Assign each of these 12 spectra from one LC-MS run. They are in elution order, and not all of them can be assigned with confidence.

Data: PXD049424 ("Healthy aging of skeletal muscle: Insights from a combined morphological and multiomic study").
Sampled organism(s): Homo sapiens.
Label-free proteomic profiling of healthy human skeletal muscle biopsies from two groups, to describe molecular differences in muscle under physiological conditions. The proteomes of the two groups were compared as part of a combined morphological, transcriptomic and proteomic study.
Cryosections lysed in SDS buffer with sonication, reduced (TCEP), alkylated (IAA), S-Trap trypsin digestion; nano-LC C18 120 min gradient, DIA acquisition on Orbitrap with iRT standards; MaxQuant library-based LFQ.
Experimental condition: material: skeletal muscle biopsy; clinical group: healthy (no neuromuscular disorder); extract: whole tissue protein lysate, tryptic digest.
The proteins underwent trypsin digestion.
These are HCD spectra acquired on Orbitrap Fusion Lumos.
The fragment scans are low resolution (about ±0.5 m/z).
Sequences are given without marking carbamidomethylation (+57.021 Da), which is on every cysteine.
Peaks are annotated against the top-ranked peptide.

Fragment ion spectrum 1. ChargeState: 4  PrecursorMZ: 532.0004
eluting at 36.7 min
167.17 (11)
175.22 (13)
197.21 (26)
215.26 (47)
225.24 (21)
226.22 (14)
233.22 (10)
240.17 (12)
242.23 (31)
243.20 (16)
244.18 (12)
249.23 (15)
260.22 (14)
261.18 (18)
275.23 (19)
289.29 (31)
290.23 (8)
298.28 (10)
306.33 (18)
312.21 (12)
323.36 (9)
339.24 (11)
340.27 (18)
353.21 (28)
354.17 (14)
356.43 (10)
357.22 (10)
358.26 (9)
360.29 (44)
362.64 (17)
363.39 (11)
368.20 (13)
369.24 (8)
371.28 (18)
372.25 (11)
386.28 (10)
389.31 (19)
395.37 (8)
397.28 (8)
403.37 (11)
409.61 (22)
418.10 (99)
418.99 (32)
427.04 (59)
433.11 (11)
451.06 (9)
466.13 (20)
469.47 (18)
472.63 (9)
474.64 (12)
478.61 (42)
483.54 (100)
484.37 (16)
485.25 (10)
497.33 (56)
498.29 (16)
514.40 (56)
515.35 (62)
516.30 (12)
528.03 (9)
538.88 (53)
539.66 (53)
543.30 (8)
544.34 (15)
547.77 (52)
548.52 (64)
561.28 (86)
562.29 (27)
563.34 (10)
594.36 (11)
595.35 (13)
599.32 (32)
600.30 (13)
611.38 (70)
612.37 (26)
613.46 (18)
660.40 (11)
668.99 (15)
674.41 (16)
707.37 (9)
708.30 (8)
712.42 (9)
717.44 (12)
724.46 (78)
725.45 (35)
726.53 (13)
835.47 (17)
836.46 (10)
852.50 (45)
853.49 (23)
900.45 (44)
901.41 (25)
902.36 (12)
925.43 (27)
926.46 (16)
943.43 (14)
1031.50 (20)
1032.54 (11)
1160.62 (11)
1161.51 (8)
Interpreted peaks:
175.22 y1
289.29 y2
360.29 y3
497.33 y4
611.38 y5
306.33 y5²⁺
724.46 y6
852.50 y7
427.04 y7²⁺
483.54 y8²⁺
547.77 y9²⁺
260.22 b2
389.31 b3
561.28 b5
674.41 b6
386.28 b7²⁺
900.45 b8
1031.50 b9
1160.62 b10
594.36 y5-NH3
835.47 y7-NH3
242.23 b2-H2O
371.28 b3-H2O
543.30 b5-H2O
498.29 y4 iso1
562.29 b5 iso1
612.37 y5 iso1
725.45 y6 iso1
836.46 y7-NH3 iso1
853.49 y7 iso1
901.41 b8 iso1
1032.54 b9 iso1
1161.51 b10 iso1
Assignment: KMEGDLN(-17.03)EMEIQLNHANR - 0.75; else other - 0.25

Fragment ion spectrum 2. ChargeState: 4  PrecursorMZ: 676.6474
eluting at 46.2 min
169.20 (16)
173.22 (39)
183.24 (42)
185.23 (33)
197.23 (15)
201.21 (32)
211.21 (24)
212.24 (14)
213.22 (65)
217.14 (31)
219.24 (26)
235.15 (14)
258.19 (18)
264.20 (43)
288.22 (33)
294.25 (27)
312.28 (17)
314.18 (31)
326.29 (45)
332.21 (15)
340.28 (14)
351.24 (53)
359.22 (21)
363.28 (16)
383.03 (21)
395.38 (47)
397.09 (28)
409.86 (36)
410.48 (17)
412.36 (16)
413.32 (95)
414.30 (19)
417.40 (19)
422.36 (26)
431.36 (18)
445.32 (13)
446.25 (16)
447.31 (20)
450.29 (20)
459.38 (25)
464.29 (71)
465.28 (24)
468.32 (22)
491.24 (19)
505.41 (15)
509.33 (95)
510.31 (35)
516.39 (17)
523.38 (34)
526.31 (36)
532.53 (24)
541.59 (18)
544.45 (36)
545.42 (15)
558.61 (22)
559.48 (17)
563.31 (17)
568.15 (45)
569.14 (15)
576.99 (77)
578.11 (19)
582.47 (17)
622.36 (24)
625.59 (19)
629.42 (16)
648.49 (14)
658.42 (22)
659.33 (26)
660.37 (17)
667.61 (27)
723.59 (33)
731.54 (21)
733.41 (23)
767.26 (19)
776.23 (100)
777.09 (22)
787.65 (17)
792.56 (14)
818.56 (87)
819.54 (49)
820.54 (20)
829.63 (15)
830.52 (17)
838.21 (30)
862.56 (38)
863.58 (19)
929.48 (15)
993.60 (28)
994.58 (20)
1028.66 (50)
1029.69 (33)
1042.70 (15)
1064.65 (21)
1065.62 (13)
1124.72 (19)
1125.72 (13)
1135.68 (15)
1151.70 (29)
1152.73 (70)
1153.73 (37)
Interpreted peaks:
412.36 y3
509.33 y4
622.36 y5
818.56 y7
409.86 y7²⁺
1028.66 y9
776.23 y14²⁺
235.15 b4²⁺
582.47 b5
340.28 b6²⁺
792.56 b7
397.09 b7²⁺
1152.73 b11
576.99 b11²⁺
625.59 b12²⁺
723.59 b14²⁺
787.65 b15²⁺
838.21 b16²⁺
258.19 y2-NH3
1064.65 b10-NH3
1135.68 b11-NH3
541.59 b10²⁺ or y15³⁺
629.42 y11²⁺ or b18³⁺
510.31 y4 iso1
819.54 y7 iso1
1029.69 y9 iso1
1065.62 b10-NH3 iso1
1153.73 b11 iso1
Assignment: SKRPIPISTTAPPVQTPLPVIPHQK isolated at M+1 - 0.80; else SKRPIPISTTAPPVQ(+0.98)TPLPVIPHQK - 0.05; else other - 0.15

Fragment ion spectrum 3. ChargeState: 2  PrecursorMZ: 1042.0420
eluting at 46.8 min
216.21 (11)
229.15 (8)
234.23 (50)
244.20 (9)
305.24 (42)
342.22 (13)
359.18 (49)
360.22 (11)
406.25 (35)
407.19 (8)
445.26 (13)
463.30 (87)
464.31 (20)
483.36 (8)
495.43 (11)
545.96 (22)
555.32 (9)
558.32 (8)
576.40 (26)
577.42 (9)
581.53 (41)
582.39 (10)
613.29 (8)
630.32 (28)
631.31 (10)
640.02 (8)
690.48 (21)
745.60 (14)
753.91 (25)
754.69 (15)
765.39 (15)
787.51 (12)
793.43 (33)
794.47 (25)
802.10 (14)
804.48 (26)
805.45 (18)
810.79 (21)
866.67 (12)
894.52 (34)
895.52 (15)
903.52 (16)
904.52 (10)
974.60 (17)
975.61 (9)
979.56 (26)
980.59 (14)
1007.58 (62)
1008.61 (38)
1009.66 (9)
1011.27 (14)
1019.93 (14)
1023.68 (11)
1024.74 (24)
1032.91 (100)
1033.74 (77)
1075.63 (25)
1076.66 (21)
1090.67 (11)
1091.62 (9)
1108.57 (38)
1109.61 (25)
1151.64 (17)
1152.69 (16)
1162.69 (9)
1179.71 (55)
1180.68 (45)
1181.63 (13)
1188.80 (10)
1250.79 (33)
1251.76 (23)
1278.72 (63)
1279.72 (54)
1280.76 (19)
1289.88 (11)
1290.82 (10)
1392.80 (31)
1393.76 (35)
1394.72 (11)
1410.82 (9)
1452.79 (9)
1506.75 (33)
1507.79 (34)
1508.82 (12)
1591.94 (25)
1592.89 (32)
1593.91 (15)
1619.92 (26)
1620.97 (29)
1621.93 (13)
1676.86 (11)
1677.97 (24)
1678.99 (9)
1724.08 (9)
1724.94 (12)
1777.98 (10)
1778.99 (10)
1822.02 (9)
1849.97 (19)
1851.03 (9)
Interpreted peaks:
234.23 y2
305.24 y3
406.25 y4
463.30 y5
576.40 y6
690.48 y7
804.48 y8
903.52 y9
974.60 y10
1075.63 y11
1188.80 y12
1289.88 y13
1452.79 y14
1724.08 y17
244.20 b2
359.18 b3
630.32 b6
793.43 b7
894.52 b8
1007.58 b9
1108.57 b10
1179.71 b11
1278.72 b12
640.02 b12²⁺
1392.80 b13
1506.75 b14
1619.92 b15
1676.86 b16
1777.98 b17
445.26 y5-H2O
558.32 y6-H2O
1822.02 y18-NH3
342.22 b3-NH3
613.29 b6-NH3
1090.67 b10-H2O
1162.69 b11-NH3
765.39 a7
979.56 a9
1151.64 a11
216.21 a2 or y2-H2O
1032.91 prec-H2O²⁺
360.22 b3 iso1
407.19 y4 iso1
464.31 y5 iso1
577.42 y6 iso1
631.31 b6 iso1
895.52 b8 iso1
904.52 y9 iso1
975.61 y10 iso1
1008.61 b9 iso1
1076.66 y11 iso1
1109.61 b10 iso1
1180.68 b11 iso1
1279.72 b12 iso1
1290.82 y13 iso1
1507.79 b14 iso1
1620.97 b15 iso1
1778.99 b17 iso1
Assignment: RSDTGLYTITAVNNLGTASK isolated at M+1 - 0.85; else other - 0.15

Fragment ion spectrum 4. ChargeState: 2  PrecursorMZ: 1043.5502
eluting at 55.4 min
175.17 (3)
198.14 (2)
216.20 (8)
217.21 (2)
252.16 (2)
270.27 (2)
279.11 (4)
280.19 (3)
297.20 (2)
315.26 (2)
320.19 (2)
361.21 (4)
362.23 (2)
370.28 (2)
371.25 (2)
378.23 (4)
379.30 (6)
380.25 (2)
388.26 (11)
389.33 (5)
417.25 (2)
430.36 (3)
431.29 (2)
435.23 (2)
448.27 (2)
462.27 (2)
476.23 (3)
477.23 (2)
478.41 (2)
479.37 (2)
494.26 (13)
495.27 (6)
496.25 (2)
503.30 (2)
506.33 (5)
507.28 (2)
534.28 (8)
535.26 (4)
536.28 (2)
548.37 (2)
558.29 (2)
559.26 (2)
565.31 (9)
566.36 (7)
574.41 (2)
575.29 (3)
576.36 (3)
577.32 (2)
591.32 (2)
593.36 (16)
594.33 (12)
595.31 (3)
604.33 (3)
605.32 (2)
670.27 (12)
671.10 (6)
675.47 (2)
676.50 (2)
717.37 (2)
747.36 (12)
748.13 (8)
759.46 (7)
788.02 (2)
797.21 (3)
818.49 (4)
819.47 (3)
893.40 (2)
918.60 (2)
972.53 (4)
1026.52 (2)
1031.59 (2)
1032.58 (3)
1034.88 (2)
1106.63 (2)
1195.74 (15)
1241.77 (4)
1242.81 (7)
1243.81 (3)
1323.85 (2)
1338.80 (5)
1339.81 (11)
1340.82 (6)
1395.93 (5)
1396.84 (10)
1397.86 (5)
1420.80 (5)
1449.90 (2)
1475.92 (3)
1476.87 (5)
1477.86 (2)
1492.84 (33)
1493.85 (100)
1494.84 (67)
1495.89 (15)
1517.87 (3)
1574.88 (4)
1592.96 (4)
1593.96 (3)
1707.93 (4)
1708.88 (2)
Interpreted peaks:
175.17 y1
388.26 y3
503.30 y4
604.33 y5
818.49 y7
1032.58 y9
1242.81 y11
1339.81 y12
670.27 y12²⁺
1396.84 y13
1493.85 y14
1592.96 y15
797.21 y15²⁺
1707.93 y16
216.20 b2
379.30 b3
494.26 b4
593.36 b5
747.36 b7
371.25 y3-NH3
1475.92 y14-H2O
1476.87 y14-NH3
1574.88 y15-H2O
198.14 b2-H2O
361.21 b3-H2O
476.23 b4-H2O
575.29 b5-H2O
576.36 b5-NH3
565.31 a5
495.27 b4 iso1
1243.81 y11 iso1
1340.82 y12 iso1
1397.86 y13 iso1
1477.86 y14-NH3 iso1
1494.84 y14 iso1
1593.96 y15 iso1
1708.88 y16 iso1
Assignment: SKYDVPGPPLN(+0.98)VTITDVNR - 0.60; else other - 0.40

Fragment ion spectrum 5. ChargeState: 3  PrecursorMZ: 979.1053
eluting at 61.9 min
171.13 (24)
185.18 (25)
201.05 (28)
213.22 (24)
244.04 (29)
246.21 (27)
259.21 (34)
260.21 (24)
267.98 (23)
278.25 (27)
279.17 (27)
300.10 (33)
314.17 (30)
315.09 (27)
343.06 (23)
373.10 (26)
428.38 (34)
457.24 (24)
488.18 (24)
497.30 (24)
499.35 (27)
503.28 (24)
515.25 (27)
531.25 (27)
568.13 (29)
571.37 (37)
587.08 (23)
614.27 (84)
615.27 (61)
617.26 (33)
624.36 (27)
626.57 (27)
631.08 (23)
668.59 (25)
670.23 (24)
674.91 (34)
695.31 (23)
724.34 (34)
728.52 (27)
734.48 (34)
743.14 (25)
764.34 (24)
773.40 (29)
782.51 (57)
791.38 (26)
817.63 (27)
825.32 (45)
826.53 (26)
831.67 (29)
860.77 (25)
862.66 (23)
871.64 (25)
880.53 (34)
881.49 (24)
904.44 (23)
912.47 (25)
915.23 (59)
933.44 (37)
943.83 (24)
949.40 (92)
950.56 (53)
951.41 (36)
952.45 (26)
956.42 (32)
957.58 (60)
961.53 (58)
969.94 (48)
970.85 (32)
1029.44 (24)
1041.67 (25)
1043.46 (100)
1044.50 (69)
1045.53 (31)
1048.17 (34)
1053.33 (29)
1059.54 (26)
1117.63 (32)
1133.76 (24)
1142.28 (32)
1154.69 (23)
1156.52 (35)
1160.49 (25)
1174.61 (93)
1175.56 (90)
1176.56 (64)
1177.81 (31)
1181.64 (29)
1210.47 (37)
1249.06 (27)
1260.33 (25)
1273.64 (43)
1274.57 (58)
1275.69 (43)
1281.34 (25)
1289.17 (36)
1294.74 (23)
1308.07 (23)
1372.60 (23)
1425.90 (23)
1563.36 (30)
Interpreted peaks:
246.21 y2
724.34 y6
825.32 y7
956.42 y8
1043.46 y9
1174.61 y10
1273.64 y11
1372.60 y12
764.34 b8
568.13 b12²⁺
782.51 b16²⁺
1294.74 y24-H2O²⁺
1029.44 b11-H2O
773.40 b16-H2O²⁺
1044.50 y9 iso1
Assignment: SKGGN(+0.98)VGYGEPSDQADVVMSMTTDDFVK - 0.70; else SKGGNVGYGEPSDQ(+0.98)ADVVMSMTTDDFVK - 0.05; else other - 0.25

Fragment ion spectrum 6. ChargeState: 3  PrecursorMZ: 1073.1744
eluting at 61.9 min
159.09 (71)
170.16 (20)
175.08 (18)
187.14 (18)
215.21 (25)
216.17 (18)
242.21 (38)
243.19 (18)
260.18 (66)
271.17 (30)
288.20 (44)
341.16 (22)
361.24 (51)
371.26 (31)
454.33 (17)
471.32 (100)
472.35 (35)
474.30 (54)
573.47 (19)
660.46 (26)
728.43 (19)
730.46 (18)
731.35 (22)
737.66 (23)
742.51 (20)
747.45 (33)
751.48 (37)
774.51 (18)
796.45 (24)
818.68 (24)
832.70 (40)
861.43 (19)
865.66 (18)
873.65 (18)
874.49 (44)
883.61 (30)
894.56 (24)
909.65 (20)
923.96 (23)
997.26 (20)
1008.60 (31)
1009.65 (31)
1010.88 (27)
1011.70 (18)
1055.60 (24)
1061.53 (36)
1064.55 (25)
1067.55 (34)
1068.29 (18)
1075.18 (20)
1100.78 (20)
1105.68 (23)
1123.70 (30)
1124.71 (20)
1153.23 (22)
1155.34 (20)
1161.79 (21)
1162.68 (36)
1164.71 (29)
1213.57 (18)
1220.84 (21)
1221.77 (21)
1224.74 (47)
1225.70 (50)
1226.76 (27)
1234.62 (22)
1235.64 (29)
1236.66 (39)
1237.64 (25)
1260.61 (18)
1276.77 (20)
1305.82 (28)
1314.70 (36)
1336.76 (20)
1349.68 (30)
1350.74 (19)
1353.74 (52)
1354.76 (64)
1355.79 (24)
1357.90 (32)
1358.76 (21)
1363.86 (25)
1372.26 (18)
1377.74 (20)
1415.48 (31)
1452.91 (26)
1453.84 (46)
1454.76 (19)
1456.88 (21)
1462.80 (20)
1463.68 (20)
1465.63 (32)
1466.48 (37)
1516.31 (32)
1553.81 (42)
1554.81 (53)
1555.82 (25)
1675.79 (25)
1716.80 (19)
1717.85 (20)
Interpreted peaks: -
Assignment: none found

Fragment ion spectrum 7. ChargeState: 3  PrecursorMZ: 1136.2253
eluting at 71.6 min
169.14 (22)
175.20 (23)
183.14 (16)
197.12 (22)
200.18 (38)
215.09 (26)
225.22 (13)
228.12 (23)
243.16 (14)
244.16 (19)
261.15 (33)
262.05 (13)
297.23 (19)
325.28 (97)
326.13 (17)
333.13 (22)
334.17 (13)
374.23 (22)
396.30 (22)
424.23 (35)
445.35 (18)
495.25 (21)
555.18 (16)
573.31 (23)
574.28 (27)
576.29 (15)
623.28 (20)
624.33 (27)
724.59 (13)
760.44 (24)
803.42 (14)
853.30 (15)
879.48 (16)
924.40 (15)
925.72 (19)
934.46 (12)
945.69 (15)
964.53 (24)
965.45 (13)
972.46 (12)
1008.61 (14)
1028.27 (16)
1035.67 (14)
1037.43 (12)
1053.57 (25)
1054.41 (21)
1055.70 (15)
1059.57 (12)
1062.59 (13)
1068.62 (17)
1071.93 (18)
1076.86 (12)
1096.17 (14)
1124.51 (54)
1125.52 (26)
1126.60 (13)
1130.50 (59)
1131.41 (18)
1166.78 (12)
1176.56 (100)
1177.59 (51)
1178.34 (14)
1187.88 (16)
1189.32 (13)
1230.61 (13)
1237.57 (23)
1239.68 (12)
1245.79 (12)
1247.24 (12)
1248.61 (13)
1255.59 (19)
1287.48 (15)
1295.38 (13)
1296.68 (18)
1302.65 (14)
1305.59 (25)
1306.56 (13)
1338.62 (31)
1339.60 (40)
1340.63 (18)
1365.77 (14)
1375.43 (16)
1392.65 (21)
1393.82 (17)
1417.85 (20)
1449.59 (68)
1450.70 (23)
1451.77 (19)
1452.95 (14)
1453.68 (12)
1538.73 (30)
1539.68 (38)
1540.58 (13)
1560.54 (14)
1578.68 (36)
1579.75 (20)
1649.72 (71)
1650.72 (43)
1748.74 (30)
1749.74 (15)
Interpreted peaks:
175.20 y1
333.13 y3
853.30 y7
924.40 y8
1053.57 y9
1124.51 y10
1237.57 y11
1338.62 y12
1538.73 y14
243.16 b2
573.31 b5
624.33 b11²⁺
934.46 b17²⁺
555.18 b5-H2O
1230.61 b11-NH3
1578.68 b29-H2O²⁺
215.09 a2 or y2-NH3
1054.41 y9 iso1
1125.52 y10 iso1
Assignment: ELENSPDIHIVQAGNLHSLTIAEAFEEDTGR isolated at M+1 - 0.90; else ELENSPDIHIVQAGN(+0.98)LHSLTIAEAFEEDTGR - 0.05

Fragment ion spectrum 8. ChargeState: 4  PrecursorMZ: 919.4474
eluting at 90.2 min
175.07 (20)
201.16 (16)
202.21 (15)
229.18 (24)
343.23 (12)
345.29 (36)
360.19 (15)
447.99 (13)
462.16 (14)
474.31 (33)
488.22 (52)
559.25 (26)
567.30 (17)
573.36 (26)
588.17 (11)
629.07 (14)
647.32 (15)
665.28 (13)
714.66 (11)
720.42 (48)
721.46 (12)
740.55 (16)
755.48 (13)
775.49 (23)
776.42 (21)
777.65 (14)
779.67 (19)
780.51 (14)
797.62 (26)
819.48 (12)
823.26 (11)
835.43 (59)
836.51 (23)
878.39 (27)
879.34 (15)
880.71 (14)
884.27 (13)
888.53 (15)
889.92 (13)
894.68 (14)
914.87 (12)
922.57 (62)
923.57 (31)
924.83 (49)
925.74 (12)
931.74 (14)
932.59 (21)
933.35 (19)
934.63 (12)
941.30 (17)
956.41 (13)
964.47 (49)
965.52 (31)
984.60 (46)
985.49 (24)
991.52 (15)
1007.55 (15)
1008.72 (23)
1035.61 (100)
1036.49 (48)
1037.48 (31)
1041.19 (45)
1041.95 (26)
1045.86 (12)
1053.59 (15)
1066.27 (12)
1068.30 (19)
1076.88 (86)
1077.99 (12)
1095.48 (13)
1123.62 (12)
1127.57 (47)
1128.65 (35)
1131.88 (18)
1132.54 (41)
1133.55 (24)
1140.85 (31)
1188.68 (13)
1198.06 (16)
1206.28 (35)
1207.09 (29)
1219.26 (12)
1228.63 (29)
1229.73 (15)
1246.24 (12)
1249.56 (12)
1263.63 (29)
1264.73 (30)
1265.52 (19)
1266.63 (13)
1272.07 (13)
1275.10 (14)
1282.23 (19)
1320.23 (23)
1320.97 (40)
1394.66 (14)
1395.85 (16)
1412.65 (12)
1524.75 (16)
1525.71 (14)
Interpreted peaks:
175.07 y1
345.29 y3
474.31 y4
573.36 y5
720.42 y6
835.43 y7
964.47 y8
1127.57 y9
1228.63 y10
1525.71 y13
1076.88 y19²⁺
1140.85 y20²⁺
1272.07 y22²⁺
1320.97 y23²⁺
647.32 b5
775.49 b6
922.57 b7
1035.61 b8
1132.54 b9
1263.63 b10
1394.66 b11
797.62 b13²⁺
1188.68 b20²⁺
1275.10 b22²⁺
888.53 b15-H2O²⁺
343.23 a3
1007.55 a8
721.46 y6 iso1
836.51 y7 iso1
923.57 b7 iso1
965.52 y8 iso1
1036.49 b8 iso1
1128.65 y9 iso1
1133.55 b9 iso1
1229.73 y10 iso1
Assignment: KIEFEQFLPMMQAISNNKDQ(-17.03)ATYEDFVEGLR - 0.35; else KIEFEQFLPMMQAISNN(-17.03)KDQATYEDFVEGLR - 0.25; else KIEFEQFLPMMQAISN(-17.03)NKDQATYEDFVEGLR - 0.10; else other - 0.30

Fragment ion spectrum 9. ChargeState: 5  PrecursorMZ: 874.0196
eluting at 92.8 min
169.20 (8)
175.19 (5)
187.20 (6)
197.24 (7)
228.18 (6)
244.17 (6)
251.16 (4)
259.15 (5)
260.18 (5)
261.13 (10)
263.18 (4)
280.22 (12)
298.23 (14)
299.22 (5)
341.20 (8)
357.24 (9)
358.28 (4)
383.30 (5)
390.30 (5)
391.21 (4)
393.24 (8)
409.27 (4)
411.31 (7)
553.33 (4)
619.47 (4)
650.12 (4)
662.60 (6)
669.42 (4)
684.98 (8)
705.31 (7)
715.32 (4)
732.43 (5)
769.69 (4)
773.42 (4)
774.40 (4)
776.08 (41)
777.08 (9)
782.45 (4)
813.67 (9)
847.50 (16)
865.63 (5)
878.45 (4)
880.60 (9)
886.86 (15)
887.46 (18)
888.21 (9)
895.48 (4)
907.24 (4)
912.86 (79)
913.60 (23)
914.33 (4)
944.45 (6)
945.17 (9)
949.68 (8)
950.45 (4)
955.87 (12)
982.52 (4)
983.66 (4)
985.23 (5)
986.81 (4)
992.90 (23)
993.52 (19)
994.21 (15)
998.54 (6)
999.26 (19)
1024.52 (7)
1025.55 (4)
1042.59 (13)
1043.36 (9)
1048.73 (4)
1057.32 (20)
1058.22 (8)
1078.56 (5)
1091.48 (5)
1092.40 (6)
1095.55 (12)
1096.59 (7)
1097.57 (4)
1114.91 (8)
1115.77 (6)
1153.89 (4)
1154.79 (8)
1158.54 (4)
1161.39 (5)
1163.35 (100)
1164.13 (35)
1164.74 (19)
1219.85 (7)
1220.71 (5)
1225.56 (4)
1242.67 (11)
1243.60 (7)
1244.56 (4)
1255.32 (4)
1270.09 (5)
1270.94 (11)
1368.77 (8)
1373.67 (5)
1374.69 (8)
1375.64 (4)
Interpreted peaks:
175.19 y1
886.86 y14²⁺
1057.32 y17²⁺
1163.35 y19²⁺
776.08 y19³⁺
1219.85 y20²⁺
813.67 y20³⁺
847.50 y21³⁺
880.60 y22³⁺
912.86 y23³⁺
955.87 y24³⁺
1042.59 y26³⁺
228.18 b2
357.24 b3
732.43 b6
895.48 b7
1024.52 b8
1095.55 b9
1242.67 b10
1373.67 b11
1078.56 b9-NH3
1225.56 b10-NH3
1025.55 b8 iso1
1096.59 b9 iso1
1243.60 b10 iso1
Assignment: LNEIDFYEAFMEEPVTIPDKPN(+0.98)SEEEIVNFVEEHRR - 0.70; else LNEIDFYEAFMEEPVTIPDKPNSEEEIVN(+0.98)FVEEHRR - 0.20

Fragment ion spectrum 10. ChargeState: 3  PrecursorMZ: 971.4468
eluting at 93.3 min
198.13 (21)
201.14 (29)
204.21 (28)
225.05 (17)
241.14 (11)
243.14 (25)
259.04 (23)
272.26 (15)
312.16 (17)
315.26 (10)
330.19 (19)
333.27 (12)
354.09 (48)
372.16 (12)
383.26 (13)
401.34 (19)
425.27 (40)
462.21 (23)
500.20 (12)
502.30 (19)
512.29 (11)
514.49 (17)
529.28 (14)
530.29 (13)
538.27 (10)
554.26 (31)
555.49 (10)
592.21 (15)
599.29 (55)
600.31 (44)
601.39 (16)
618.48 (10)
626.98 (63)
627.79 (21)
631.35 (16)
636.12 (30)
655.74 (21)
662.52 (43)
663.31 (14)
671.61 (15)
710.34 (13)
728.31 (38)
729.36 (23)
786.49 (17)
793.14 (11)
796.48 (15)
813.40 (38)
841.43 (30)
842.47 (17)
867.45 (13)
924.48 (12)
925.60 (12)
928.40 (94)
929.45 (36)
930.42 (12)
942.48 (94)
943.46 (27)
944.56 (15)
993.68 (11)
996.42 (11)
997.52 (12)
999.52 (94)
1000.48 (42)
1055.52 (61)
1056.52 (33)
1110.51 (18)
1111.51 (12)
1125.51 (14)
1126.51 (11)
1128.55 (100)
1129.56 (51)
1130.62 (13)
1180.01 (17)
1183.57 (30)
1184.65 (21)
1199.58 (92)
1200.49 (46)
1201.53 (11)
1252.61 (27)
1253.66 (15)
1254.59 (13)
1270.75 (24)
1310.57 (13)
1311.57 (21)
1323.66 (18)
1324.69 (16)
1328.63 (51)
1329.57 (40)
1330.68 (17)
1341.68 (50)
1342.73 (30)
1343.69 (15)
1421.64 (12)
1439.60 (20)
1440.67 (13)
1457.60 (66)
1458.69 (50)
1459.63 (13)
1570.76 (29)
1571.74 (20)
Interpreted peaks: -
Assignment: unidentified

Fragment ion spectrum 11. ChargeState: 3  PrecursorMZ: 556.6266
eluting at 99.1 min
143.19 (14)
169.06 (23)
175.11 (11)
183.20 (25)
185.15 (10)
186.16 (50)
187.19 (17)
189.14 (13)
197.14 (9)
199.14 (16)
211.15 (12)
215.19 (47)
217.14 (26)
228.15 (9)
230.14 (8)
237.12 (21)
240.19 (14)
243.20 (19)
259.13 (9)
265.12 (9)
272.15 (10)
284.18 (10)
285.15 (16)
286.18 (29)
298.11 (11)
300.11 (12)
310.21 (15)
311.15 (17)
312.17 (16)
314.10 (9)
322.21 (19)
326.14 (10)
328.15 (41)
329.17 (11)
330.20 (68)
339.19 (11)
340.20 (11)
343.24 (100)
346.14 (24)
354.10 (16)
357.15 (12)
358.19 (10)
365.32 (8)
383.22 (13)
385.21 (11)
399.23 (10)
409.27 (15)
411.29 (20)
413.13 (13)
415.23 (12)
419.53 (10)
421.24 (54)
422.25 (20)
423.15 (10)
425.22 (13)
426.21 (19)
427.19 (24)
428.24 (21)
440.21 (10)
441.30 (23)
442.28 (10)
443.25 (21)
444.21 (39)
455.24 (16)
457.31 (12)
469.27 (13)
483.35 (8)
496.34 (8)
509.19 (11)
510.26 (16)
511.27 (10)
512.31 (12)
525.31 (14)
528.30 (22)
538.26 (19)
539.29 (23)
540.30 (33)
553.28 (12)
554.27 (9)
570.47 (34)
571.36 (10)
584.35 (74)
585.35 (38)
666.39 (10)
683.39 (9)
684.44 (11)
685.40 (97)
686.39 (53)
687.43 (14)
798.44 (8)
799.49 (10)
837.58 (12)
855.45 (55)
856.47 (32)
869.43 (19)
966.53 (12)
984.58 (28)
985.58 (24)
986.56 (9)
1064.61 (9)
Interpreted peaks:
175.11 y1
322.21 y2
421.24 y3
584.35 y4
685.40 y5
798.44 y6
855.45 y7
984.58 y8
286.18 b3
684.44 b7
169.06 b2-H2O
383.22 b4-H2O
440.21 b5-H2O
553.28 b6-H2O
666.39 b7-H2O
422.25 y3 iso1
585.35 y4 iso1
686.39 y5 iso1
856.47 y7 iso1
Assignment: AN(+0.98)VDGLLEGLTYVFR - 0.80; else other - 0.20

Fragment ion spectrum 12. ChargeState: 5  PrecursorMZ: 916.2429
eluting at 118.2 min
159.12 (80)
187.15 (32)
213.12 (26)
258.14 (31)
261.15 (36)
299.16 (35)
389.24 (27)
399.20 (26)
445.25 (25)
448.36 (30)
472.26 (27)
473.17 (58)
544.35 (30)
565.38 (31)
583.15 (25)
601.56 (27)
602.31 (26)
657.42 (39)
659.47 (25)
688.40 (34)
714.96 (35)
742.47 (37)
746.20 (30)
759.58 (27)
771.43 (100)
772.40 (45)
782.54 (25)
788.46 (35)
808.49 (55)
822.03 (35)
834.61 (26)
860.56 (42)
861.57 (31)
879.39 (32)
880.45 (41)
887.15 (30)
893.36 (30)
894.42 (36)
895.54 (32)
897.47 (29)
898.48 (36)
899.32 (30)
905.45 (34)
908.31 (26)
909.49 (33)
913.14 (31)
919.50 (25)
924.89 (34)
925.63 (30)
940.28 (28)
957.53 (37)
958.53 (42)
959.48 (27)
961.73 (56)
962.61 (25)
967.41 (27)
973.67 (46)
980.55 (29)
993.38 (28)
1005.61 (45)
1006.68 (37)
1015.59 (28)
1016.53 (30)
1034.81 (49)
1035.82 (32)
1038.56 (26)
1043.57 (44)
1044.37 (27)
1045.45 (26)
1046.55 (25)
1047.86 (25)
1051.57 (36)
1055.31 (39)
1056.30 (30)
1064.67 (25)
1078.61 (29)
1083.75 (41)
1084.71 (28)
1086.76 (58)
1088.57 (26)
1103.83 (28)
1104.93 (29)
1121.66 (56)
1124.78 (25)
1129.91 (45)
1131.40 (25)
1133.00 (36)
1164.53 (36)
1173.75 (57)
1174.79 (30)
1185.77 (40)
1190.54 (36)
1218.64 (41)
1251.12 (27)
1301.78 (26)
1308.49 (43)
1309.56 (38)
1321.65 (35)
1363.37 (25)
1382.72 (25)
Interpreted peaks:
688.40 y5
759.58 y6
860.56 y7
973.67 y8
1086.76 y9
1173.75 y10
1301.78 y11
1251.12 y21²⁺
1308.49 y22²⁺
657.42 b6
771.43 b7
957.53 b8
1088.57 b9
1104.93 b19²⁺
1363.37 y23-H2O²⁺
1055.31 y18²⁺ or b27³⁺
159.12 imm. W
772.40 b7 iso1
1174.79 y10 iso1
Assignment: RAAPFNNWMEGAMEDLQDMFIVHSIEEIQSLITAHEQFK isolated at M+1 - 0.85; else other - 0.15